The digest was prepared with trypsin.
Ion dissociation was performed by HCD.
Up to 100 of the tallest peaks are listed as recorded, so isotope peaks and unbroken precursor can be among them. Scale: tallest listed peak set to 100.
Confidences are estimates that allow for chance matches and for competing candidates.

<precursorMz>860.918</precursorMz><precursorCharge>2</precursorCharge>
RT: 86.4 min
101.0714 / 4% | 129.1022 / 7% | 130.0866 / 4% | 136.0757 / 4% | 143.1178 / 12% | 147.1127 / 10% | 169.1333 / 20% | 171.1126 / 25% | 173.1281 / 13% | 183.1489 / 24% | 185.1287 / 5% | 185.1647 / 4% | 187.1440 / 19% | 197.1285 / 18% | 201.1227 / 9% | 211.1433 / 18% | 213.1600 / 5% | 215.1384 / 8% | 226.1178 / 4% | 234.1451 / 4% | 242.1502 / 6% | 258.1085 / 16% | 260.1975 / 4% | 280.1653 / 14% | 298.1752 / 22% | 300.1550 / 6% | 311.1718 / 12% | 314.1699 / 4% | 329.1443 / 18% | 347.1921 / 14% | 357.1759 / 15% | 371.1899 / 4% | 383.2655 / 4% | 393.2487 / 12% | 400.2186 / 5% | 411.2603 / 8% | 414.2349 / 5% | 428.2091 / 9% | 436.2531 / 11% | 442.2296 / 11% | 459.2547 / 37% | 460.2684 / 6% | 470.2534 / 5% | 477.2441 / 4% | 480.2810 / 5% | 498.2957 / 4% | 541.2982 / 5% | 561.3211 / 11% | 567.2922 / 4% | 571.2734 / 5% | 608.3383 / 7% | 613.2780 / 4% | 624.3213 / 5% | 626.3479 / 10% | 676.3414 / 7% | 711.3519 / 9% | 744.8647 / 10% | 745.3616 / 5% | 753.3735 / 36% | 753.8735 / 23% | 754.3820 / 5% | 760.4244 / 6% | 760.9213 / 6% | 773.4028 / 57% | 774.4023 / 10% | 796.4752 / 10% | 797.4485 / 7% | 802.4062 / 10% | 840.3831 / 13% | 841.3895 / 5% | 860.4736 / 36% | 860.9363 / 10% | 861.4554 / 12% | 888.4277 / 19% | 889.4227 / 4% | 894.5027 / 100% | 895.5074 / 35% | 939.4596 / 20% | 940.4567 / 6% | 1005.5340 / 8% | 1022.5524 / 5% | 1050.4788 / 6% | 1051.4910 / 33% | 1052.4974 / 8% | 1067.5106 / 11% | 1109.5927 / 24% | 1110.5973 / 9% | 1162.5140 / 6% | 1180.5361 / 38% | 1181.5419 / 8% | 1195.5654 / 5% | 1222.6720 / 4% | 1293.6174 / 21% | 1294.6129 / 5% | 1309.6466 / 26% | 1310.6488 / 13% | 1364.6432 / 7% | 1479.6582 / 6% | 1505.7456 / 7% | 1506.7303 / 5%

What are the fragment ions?
  773.4028 y7
  1180.5361 y10
  1051.4910 y9
  171.1126 b2
  1293.6174 y11
  888.4277 y8
  329.1443 int. AADA
  258.1085 int. AAD
  357.1759 b4
  347.1921 y3
  143.1178 a2
  561.3211 y5
  147.1127 y1
  774.4023 y7 iso1
  428.2091 b5
  1052.4974 y9 iso1
  1181.5419 y10 iso1
  129.1022 y1-H2O
  1364.6432 y12
  676.3414 y6
  1162.5140 y10-H2O
  300.1550 int. DAL
  242.1502 b3
  1294.6129 y11 iso1
  400.2186 a5
  541.2982 b6
  130.0866 y1-NH3
  371.1899 int. ADAL
  136.0757 Y immonium
  314.1699 int. ALE

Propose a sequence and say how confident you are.
VAADALEYDPDTIAEK - 99%

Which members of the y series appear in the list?
y1, y3, y5, y6, y7, y8, y9, y10, y11 and y12.

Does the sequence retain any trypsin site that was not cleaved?
No missed cleavages.

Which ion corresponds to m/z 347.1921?
The m/z 347.1921 peak is y3, meaning the last 3 residues (AEK), charge 1+.